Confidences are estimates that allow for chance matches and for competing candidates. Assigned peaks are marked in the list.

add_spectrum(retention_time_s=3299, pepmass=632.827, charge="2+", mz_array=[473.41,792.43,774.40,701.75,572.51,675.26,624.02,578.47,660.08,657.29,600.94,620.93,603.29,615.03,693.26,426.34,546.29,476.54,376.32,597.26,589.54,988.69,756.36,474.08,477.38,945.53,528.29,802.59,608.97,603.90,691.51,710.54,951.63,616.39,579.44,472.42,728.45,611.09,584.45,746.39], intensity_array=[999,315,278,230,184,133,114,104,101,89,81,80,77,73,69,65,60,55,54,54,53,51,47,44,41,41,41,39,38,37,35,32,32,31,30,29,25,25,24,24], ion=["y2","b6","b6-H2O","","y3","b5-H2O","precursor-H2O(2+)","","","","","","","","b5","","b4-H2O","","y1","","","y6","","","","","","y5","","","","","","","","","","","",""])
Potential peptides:
1. EM(ox)WTEVPK(tmt): 0.99
Mods: oxidation on M2 and a TMT 6/10/11-plex tag on K8
Calculated monoisotopic mass: 1263.6372 Da
Matched intensity: 58%
Cleavages seen: 5 of 7
Precursor neutral mass: 1263.639 Da

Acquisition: Sample from Homo sapiens. Sample details: run type: fraction series; strain: Jurkat; material: cells; health: T-cell acute lymphoblastic leukemia cell line; time: 4 hours; tmt channels: vehicle (DMSO) x3, ALV1 1 µM, ALV2 1 µM; fraction: 13. The digesting enzyme was trypsin. The peptide ions were fragmented by CID; the mass spectrometer was Orbitrap Fusion Lumos. MS2 resolution: low (0.5 m/z tolerance).